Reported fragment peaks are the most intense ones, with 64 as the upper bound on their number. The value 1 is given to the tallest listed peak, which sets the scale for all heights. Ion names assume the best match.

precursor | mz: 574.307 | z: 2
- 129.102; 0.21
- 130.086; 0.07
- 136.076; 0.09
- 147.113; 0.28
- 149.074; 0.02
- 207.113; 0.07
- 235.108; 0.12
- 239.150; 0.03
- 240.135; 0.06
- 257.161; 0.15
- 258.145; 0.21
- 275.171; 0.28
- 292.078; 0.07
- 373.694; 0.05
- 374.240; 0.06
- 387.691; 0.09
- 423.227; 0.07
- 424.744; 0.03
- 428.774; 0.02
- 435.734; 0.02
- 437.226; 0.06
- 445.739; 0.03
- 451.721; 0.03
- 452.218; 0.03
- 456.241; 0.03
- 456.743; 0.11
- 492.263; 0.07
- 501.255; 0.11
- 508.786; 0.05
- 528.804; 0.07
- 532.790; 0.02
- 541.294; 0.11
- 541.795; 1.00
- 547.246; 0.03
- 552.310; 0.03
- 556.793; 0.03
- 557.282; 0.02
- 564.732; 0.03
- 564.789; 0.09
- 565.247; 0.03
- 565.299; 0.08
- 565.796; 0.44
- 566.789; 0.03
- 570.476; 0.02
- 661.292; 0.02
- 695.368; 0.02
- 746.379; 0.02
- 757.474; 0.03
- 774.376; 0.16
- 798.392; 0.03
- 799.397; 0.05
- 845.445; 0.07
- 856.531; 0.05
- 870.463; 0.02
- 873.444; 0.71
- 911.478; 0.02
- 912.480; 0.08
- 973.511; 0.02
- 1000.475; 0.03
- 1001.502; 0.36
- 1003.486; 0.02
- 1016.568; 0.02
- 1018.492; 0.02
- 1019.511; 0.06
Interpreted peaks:
m/z 147.11: y_1 +K
m/z 275.17: y_2 +Q
m/z 374.24: y_3 +V
m/z 757.47: y_6 +RNL
m/z 856.53: y_7 +V
m/z 428.77: y_7++
m/z 1016.57: y_8 +C(cam)
m/z 508.79: y_8++
m/z 292.08: b_2 +MC(cam)
m/z 547.25: b_4 +VR
m/z 661.29: b_5 +N
m/z 774.38: b_6 +L
m/z 387.69: b_6++
m/z 873.44: b_7 +V
m/z 437.23: b_7++
m/z 1001.50: b_8 +Q
m/z 501.26: b_8++
m/z 129.10: y_1-H2O
m/z 130.09: y_1-NH3
m/z 257.16: y_2-H2O
m/z 258.15: y_2-NH3
m/z 746.38: a_6
m/z 845.45: a_7
m/z 973.51: a_8
m/z 565.30: parent-H2O++
m/z 565.80: parent-NH3++
Candidates, best first: {"MC(cam)VRNLVQK": "almost certain"}
Elemental formula: C47H86N16O13S2; Calculated monoisotopic mass: 1146.6002 Da; Bond coverage: 8 of 8; Residues the ladder does not order: none

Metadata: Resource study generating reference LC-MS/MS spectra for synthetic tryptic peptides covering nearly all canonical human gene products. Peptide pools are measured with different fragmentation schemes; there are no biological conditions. The data were collected using HCD fragmentation. Origin: chemical peptide synthesis.